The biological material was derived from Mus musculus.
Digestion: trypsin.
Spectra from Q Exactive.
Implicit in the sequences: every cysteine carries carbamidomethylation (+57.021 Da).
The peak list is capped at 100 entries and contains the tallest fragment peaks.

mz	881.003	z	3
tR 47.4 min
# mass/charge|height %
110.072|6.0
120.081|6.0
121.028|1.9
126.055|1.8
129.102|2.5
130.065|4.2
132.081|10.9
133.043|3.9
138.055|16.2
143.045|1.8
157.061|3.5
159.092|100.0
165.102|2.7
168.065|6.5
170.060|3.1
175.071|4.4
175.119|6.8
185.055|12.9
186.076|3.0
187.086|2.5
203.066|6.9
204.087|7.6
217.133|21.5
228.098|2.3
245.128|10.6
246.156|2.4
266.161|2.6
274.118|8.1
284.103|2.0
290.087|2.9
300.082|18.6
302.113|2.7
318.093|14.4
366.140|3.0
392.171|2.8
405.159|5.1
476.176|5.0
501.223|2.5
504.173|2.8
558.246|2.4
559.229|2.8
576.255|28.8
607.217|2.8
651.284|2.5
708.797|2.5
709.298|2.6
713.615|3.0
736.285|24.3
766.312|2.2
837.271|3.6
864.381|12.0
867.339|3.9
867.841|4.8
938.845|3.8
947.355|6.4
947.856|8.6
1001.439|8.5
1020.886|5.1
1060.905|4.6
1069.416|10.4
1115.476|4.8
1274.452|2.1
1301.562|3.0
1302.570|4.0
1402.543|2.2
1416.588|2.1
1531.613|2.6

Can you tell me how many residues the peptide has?
Its length is 21 residues.

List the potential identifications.
1) DSDWPFCSDDDWNHKCPSGCR | 99%

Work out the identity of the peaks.
immonium W (159.092); y5 (576.255); y6 (736.285); int(PF-CO) (217.133); b3-H2O (300.082); b3 (318.093); b2-H2O (185.055); y7 (864.381); int(PF) (245.128); y17^2 (1069.416); y15^2 13C (947.856); y8 (1001.439); int(DW-CO) (274.118); b2 (203.066); y1 (175.119); y15^2 (947.355); immonium H (110.072); immonium F (120.081); int(PFC) (405.159); y16^2 (1020.886); a4 (476.176); y9 (1115.476); y14^2 13C (867.841); y17-NH3^2 (1060.905); a2 (175.071); y10 13C (1302.570); immonium C(cam) (133.043); y14^2 (867.339); y15-NH3^2 (938.845); y10 (1301.562); y5-NH3 (559.229); int(PFCSD) (607.217); b4 (504.173); y3 (392.171); int(DW) (302.113); int(HK) (266.161); y12 (1531.613); y11^2 13C (709.298); y11^2 (708.797); y10^2 (651.284); y8^2 (501.223); y9^2 (558.246); y12^2 (766.312); y11 (1416.588)

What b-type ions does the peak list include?
b2, b3 and b4.

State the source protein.
Fibrinogen alpha chain (Fga, E9PV24), residues 50 to 70.

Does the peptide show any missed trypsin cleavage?
1, C-terminal to K15.